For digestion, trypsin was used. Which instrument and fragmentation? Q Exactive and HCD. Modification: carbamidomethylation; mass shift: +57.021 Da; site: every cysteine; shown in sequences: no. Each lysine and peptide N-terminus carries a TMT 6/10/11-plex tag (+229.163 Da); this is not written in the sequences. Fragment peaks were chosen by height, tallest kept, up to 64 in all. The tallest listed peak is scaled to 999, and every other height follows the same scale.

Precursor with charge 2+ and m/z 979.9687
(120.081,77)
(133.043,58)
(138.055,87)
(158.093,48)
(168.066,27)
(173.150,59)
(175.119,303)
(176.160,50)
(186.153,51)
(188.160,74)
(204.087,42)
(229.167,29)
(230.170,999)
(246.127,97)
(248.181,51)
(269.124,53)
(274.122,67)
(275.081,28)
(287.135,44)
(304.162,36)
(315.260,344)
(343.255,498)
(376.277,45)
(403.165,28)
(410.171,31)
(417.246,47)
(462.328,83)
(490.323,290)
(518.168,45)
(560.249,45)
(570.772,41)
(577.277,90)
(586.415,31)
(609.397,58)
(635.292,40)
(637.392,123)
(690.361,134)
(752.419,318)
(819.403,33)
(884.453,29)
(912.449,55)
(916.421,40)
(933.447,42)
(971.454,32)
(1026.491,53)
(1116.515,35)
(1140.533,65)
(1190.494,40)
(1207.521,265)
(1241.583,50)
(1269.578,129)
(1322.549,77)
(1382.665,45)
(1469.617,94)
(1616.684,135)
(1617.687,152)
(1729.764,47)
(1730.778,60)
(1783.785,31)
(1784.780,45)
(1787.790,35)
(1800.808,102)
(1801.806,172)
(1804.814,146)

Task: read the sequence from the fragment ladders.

The 2+ precursor at m/z 979.9687 corresponds to a neutral mass of 1957.923 Da.

y series read C-terminus first; origin at water plus a proton (19.018):
y1 175.119: +156.101 = R
y2 304.162: +129.043 = E
y3 417.246: +113.084 = L/I
y4 577.277: +160.031 = C(+57.02)
y5 690.361: +113.084 = L/I
y6 819.403: +129.042 = E
y7 933.447: +114.044 = N
y9 1207.521: +274.074 = perhaps C(+57.02) + N (order unknown)
y10 1322.549: +115.028 = D
y11 1469.617: +147.068 = F
y12 1616.684: +147.067 = F
MH+ - last y ion: 342.25 = L/I with the terminal +229.16

b ions: N-terminus first, starting mass one proton (1.007):
b1 343.255: +342.248 = L/I with the terminal +229.16
b2 490.323: +147.068 = F
b3 637.392: +147.069 = F
b4 752.419: +115.027 = D
b5 912.449: +160.030 = C(+57.02)
b6 1026.491: +114.042 = N
b7 1140.533: +114.042 = N
b8 1269.578: +129.045 = E
b9 1382.665: +113.087 = L/I

Assigned peptide LFFDCNNEICIER, theoretical mass 1957.923 Da. The steps do not tell L from I, so the letters chosen there are not shown by the ladders.

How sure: 99%
Marked peaks: 120.08 Imm-F; 133.04 Imm-C(cam); 158.09 y1-NH3; 175.12 y1; 230.17 intact tag; 246.13 int IC-CO; 274.12 int IC; 275.08 int CN; 287.14 y2-NH3; 304.16 y2; 315.26 a1; 343.26 b1; 403.17 int EIC; 410.17 int FFD; 417.25 y3; 462.33 a2; 490.32 b2; 518.17 int CNNE; 560.25 y4-NH3; 577.28 y4; 609.40 a3; 637.39 b3; 690.36 y5; 752.42 b4; 819.40 y6; 884.45 a5; 912.45 b5; 916.42 y7-NH3; 933.45 y7; 971.45 parent-NH3²⁺; 1026.49 b6; 1140.53 b7; 1190.49 y9-NH3; 1207.52 y9; 1241.58 a8; 1269.58 b8; 1322.55 y10; 1382.67 b9; 1469.62 y11; 1616.68 y12; 1617.69 y12 iso1